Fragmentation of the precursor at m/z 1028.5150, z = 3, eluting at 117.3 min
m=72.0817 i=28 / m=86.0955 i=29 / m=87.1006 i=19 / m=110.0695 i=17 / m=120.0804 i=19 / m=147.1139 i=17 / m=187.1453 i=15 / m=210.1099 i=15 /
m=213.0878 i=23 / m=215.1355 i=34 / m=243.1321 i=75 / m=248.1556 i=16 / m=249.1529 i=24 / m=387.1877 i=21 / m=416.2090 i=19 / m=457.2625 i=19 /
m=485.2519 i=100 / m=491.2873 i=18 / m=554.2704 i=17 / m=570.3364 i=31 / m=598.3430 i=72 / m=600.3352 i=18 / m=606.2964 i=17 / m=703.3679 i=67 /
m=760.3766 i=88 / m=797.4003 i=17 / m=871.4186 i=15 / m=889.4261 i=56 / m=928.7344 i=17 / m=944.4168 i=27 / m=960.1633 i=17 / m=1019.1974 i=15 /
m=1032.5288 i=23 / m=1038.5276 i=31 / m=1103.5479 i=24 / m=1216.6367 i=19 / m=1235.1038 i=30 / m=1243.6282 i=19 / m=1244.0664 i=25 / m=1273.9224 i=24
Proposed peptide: IEIEIPDEVSAEVSNLELTIEGPN(+0.98)GSVTK
Estimated confidence: 85%
PTMs: deamidation on N24 | Calculated mass: 3082.5445 Da | Error: -6.9 ppm | Backbone bonds with an ion: 12 of 28 | Protein match: Large ribosomal subunit protein uL6 (rplF, I3R7P3) | Measured neutral mass: 3082.523 Da
Assignments: 72.0817 [imm. V], 86.0955 [imm. L/I], 147.1139 [y1], 213.0878 [int. PD], 215.1355 [a2], 243.1321 [b2], 248.1556 [y2], 387.1877 [int. EVSA], 457.2625 [a4], 485.2519 [b4], 491.2873 [y5], 598.3430 [b5], 703.3679 [y7], 760.3766 [y8], 871.4186 [y9-H2O], 889.4261 [y9], 1038.5276 [b9], 1103.5479 [y11], 1216.6367 [y12], 1235.1038 [y24-NH3 2+], 1243.6282 [y24 2+]

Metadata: Source organism: Haloferax mediterranei ATCC 33500. Sample details: strain: R-4 (ATCC 33500); material: membrane fraction (detergent micelles); genotype: wild type; treatment: anaerobic with 50 mM nitrate (denitrifying); time: 6 days anaerobic incubation; medium: 20% salt water with 0.5% yeast extract; extract: Triton X-100 solubilised membrane proteins; method: reversed-phase peptide LC, positive ESI QTOF, Auto MS/MS. The digesting enzyme was trypsin. Fragmentation type: CID.